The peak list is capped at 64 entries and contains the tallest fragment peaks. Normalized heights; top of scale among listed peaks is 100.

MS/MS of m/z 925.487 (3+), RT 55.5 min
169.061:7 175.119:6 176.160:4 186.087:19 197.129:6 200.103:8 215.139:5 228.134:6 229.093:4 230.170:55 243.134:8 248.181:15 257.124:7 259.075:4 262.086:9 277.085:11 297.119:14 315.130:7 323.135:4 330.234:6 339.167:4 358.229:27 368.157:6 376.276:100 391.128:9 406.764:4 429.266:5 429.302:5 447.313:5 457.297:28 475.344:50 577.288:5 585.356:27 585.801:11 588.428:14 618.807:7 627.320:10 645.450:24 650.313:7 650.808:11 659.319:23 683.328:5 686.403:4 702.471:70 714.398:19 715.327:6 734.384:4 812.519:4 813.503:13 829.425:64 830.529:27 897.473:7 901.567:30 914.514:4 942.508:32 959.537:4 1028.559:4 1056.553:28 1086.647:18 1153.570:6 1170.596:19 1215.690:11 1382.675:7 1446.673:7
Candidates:
1) [TMT6plex]-QVQEDLNNM[Oxidation]EIEGQAQGGLVK[TMT6plex] | 0.99
Molecular formula: C111[13C]8H198N30[15N]2O41S | Cleavages seen: 18 of 20 | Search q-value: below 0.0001 | Protein match: Nucleoid-associated protein Synpcc7942_0464 (Synpcc7942_0464, Q8GMT0) | Residues: 32-52 | Taxon: Synechococcus elongatus | Observed mass: 2773.439 Da
Assigned peaks: {"376.276": "y1", "475.344": "y2", "588.428": "y3", "645.450": "y4", "702.471": "y5", "830.529": "y6", "901.567": "y7", "1086.647": "y9", "1215.690": "y10", "358.229": "b1", "457.297": "b2", "585.356": "b3", "714.398": "b4", "829.425": "b5", "942.508": "b6", "1056.553": "b7", "1170.596": "b8", "1446.673": "b10", "813.503": "y6-NH3", "1153.570": "b8-NH3", "1382.675": "b10-CH4SO", "330.234": "a1", "429.302": "a2", "686.403": "a4", "914.514": "a6", "1028.559": "a7", "186.087": "int. GQ", "200.103": "int. QA", "215.139": "int. EI-CO", "228.134": "int. VQ", "229.093": "int. NN", "243.134": "int. EI", "257.124": "int. GQA", "259.075": "int. M[Oxidation]E-H2O", "262.086": "int. NM[Oxidation]", "277.085": "int. M[Oxidation]E", "297.119": "int. EGQ-H2O", "315.130": "int. EGQ", "391.128": "int. NM[Oxidation]E", "230.170": "whole tag"}

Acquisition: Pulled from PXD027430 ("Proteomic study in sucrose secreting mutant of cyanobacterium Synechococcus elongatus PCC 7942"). The sample material stems from Synechococcus elongatus PCC 7942 = FACHB-805. Recorded for this sample: strain: PCC 7942. The enzyme used for digestion was trypsin. Mass spectrometer used: Q Exactive HF.